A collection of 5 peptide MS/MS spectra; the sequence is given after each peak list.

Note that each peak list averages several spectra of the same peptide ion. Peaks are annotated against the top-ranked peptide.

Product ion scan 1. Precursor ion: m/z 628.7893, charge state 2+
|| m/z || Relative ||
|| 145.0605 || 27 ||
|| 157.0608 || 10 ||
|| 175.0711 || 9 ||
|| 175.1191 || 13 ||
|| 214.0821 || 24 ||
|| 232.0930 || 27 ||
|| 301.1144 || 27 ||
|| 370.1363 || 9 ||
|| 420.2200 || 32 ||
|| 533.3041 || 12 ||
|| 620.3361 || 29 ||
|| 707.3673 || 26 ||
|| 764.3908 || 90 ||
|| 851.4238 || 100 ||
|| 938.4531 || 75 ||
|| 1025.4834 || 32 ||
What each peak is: 175.1191: y1 +R, 420.2200: y4 +SSA, 533.3041: y5 +I, 620.3361: y6 +S, 707.3673: y7 +S, 764.3908: y8 +G, 851.4238: y9 +S, 938.4531: y10 +S, 1025.4834: y11 +S, 145.0605: b2 +SG, 232.0930: b3 +S, 214.0821: b3-H2O, 301.1144: b4-H2O, 157.0608: internal SS-H2O, 175.0711: internal SS
Top hit: SGSSSSGSSISSAR, confident
Mods: none | Order taken from the database: S1-G2, S11-A13

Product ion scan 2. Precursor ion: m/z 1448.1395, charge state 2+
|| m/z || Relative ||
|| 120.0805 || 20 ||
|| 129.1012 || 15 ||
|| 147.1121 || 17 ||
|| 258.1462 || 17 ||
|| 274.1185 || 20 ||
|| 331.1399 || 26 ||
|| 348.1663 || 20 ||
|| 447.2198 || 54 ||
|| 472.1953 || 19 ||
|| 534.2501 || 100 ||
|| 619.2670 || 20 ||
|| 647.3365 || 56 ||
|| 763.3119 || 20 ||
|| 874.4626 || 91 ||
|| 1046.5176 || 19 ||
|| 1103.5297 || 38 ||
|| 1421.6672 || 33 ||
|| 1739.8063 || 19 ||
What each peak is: 147.1121: y1 +K, 447.2198: y4 +GNE, 534.2501: y5 +S, 647.3365: y6 +L, 874.4626: y9 +GGL, 1046.5176: y11 +GD, 1103.5297: y12 +G, 1421.6672: y16, 1739.8063: y20, 129.1012: y1-H2O, 258.1462: y2-H2O, 763.3119: b10-H2O, 120.0805: imm F
Top hit: GGGSFGGGGFGGGGFGGGFGGGFGGDGGLLSGNEK, probable
Mods: none | Order taken from the database: G1-F15, G16-F19, G20-F23, G25-D26, G27-L29, G32-E34

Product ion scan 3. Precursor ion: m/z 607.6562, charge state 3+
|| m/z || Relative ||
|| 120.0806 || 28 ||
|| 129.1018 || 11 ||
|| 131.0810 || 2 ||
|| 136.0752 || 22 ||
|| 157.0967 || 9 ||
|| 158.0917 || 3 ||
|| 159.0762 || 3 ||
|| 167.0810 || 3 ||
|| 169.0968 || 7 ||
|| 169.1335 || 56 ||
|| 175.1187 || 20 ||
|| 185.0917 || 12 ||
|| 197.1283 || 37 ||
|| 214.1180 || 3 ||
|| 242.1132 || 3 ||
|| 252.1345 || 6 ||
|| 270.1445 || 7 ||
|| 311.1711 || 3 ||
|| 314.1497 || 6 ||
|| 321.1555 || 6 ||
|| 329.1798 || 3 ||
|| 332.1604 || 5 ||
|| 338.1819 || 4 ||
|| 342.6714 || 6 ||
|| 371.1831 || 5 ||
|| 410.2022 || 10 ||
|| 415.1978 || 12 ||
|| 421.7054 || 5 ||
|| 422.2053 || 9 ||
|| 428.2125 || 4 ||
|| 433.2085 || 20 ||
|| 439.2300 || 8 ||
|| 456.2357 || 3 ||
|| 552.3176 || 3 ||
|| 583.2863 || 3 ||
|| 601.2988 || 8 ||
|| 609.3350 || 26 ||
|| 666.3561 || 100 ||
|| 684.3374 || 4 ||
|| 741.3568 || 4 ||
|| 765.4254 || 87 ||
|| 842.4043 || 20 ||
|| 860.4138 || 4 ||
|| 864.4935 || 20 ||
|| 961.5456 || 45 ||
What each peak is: 175.1187: y1 +R, 338.1819: y2 +Y, 439.2300: y3 +T, 552.3176: y4 +L, 609.3350: y5 +G, 666.3561: y6 +G, 765.4254: y7 +V, 864.4935: y8 +V, 961.5456: y9 +P, 185.0917: b2 +PS, 332.1604: b3 +F, 433.2085: b4 +T, 601.2988: b6 +PA, 860.4138: b9 +TGT, 158.0917: y1-NH3, 321.1555: y2-NH3, 422.2053: y3-NH3, 167.0810: b2-H2O, 314.1497: b3-H2O, 415.1978: b4-H2O, 583.2863: b6-H2O, 684.3374: b7-H2O, 741.3568: b8-H2O, 842.4043: b9-H2O, 157.0967: a2, 131.0810: internal TG-CO, 159.0762: internal TG, 169.0968: internal PA, 169.1335: internal PV-CO, 197.1283: internal PV, 214.1180: internal VGG, 252.1345: internal TPA-H2O, 270.1445: internal TPA, 329.1798: internal GGLT, 428.2125: internal PATGT, 120.0806: imm F, 136.0752: imm Y
Top hit: PSFTPATGTPVVGGLTYR, confident
Mods: none | Order taken from the database: P1-S2, P5-A6, T7-T9

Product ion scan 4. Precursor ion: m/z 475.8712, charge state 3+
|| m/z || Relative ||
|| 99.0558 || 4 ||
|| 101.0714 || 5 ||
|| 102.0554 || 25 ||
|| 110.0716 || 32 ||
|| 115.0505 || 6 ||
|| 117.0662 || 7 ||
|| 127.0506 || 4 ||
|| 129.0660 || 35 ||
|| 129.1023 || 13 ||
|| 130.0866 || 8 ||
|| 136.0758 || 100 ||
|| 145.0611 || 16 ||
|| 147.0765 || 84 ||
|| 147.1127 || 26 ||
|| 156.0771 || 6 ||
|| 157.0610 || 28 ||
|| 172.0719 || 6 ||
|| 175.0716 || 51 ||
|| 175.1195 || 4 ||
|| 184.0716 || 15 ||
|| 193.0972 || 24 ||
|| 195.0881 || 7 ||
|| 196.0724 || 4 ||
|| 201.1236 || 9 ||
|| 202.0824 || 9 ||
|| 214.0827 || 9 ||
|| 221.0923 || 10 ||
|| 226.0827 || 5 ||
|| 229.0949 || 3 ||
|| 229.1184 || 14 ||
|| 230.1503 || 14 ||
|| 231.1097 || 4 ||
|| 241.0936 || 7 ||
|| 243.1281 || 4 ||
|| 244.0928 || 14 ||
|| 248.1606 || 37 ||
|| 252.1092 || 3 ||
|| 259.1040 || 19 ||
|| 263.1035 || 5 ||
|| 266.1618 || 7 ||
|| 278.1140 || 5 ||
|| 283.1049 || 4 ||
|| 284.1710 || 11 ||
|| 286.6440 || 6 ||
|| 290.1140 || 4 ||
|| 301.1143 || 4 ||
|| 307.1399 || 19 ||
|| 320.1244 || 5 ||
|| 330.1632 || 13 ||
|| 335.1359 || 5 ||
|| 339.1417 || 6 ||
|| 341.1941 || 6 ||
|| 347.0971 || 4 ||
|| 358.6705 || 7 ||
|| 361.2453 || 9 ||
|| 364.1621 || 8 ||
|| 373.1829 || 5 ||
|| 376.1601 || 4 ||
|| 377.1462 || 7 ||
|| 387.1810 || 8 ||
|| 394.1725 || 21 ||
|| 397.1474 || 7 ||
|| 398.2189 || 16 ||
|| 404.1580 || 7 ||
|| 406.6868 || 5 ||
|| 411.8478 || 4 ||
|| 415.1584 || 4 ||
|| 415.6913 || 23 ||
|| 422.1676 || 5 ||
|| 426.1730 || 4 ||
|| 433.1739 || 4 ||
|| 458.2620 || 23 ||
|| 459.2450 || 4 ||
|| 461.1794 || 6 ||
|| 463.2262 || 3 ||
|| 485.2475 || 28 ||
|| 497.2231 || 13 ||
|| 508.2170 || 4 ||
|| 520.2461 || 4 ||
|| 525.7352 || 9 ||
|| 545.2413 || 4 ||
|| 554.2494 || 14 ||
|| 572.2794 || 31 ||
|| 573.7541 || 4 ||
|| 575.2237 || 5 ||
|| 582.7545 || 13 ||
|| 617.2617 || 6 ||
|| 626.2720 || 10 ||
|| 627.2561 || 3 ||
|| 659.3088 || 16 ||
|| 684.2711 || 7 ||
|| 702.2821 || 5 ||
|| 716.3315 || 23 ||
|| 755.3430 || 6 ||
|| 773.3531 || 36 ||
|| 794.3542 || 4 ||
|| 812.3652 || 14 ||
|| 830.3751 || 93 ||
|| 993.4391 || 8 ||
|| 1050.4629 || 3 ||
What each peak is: 147.1127: y1 +K, 284.1710: y2 +H, 341.1941: y3 +G, 398.2189: y4 +G, 485.2475: y5 +S, 243.1281: y5²⁺, 572.2794: y6 +S, 286.6440: y6²⁺, 659.3088: y7 +S, 330.1632: y7²⁺, 716.3315: y8 +G, 358.6705: y8²⁺, 773.3531: y9 +G, 387.1810: y9²⁺, 830.3751: y10 +G, 415.6913: y10²⁺, 993.4391: y11 +Y, 497.2231: y11²⁺, 1050.4629: y12 +G, 525.7352: y12²⁺, 554.2494: y13²⁺ +G, 582.7545: y14²⁺ +G, 626.2720: y15²⁺ +S, 175.0716: b2 +SS, 433.1739: b6, 129.1023: y1-H2O, 130.0866: y1-NH3, 266.1618: y2-H2O, 755.3430: y9-H2O, 812.3652: y10-H2O, 406.6868: y10-H2O²⁺, 545.2413: y13-H2O²⁺, 573.7541: y14-H2O²⁺, 617.2617: y15-H2O²⁺, 157.0610: b2-H2O, 244.0928: b3-H2O, 301.1143: b4-H2O, 415.1584: b6-H2O, 147.0765: a2, 115.0505: internal GG, 117.0662: internal SG-CO, 127.0506: internal SG-H2O, 145.0611: internal SG, 172.0719: internal GGG, 184.0716: internal SGG-H2O, 193.0972: internal GY-CO, 195.0881: internal GH, 202.0824: internal SGG, 221.0923: internal GY, 252.1092: internal GGH, 259.1040: internal SGGG, 278.1140: internal GGY, 335.1359: internal GGGY, 339.1417: internal SGGH, 110.0716: imm H, 136.0758: imm Y
Top hit: SSSGGGYGGGSSSGGHK, confident
Mods: none | Order taken from the database: none

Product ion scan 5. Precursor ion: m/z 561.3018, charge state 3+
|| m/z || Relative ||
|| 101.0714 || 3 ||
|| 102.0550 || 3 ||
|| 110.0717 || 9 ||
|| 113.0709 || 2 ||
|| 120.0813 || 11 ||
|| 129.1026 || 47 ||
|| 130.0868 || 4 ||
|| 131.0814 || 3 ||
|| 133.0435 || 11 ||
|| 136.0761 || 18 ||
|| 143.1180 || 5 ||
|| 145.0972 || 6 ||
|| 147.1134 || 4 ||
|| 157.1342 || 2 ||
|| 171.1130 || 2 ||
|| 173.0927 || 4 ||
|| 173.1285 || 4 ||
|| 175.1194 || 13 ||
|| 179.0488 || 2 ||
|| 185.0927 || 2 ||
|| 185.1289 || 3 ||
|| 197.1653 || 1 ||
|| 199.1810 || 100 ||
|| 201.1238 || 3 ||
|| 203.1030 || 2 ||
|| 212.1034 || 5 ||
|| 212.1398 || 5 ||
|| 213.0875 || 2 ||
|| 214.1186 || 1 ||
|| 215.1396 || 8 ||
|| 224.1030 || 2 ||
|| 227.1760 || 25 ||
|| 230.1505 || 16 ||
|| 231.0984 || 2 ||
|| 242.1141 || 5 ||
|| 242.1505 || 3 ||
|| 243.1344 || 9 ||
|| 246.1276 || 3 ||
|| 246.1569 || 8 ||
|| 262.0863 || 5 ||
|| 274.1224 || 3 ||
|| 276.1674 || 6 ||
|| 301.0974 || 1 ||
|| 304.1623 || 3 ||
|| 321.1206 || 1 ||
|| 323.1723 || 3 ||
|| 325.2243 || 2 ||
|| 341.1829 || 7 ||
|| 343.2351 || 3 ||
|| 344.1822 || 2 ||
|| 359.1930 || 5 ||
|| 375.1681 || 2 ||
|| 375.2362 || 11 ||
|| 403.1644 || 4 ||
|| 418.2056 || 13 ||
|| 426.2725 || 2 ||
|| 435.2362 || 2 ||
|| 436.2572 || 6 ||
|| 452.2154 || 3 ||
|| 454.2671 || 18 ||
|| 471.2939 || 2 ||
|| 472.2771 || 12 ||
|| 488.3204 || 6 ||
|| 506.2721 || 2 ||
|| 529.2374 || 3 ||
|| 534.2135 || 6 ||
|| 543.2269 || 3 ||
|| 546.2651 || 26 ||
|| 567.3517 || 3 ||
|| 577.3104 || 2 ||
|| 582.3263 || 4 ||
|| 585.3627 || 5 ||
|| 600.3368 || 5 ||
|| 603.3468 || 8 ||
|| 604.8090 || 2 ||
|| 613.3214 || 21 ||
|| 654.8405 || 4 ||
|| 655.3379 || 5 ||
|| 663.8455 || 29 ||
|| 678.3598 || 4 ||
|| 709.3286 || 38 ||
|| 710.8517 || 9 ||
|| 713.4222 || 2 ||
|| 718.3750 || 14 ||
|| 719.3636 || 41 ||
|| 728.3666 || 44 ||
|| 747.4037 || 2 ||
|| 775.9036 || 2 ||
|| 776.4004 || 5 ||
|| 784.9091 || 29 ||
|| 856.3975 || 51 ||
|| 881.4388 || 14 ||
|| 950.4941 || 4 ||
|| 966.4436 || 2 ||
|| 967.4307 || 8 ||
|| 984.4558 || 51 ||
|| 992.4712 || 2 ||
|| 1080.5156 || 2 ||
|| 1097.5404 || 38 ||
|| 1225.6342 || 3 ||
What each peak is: 304.1623: y2 +RE, 418.2056: y3 +N, 546.2651: y4 +Q, 709.3286: y5 +Y, 856.3975: y6 +F, 984.4558: y7 +Q, 1097.5404: y8 +L, 1225.6342: y9 +K, 613.3214: y9²⁺, 663.8455: y10²⁺ +T, 728.3666: y11²⁺ +E, 784.9091: y12²⁺ +L, 227.1760: b2 +LL, 585.3627: b5 +ETK, 529.2374: y4-NH3, 966.4436: y7-H2O, 967.4307: y7-NH3, 1080.5156: y8-NH3, 604.8090: y9-NH3²⁺, 654.8405: y10-H2O²⁺, 655.3379: y10-NH3²⁺, 719.3636: y11-H2O²⁺, 775.9036: y12-H2O²⁺, 776.4004: y12-NH3²⁺, 567.3517: b5-H2O, 199.1810: a2, 203.1030: internal ET-CO, 212.1398: internal TK-H2O, 213.0875: internal ET-H2O, 215.1396: internal LE-CO, 230.1505: internal TK, 231.0984: internal ET, 242.1505: internal LQ, 243.1344: internal LE, 325.2243: internal TKL-H2O, 341.1829: internal ETK-H2O, 343.2351: internal TKL, 344.1822: internal LET, 359.1930: internal ETK, 471.2939: internal TKLQ, 472.2771: internal LETK, 101.0714: imm Q, 102.0550: imm E, 120.0813: imm F, 136.0761: imm Y
Top hit: LLETKLQFYQNRE, confident
Mods: none | Order taken from the database: R12-E13

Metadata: Material from Homo sapiens was analysed. The experiment used HCD for fragmentation.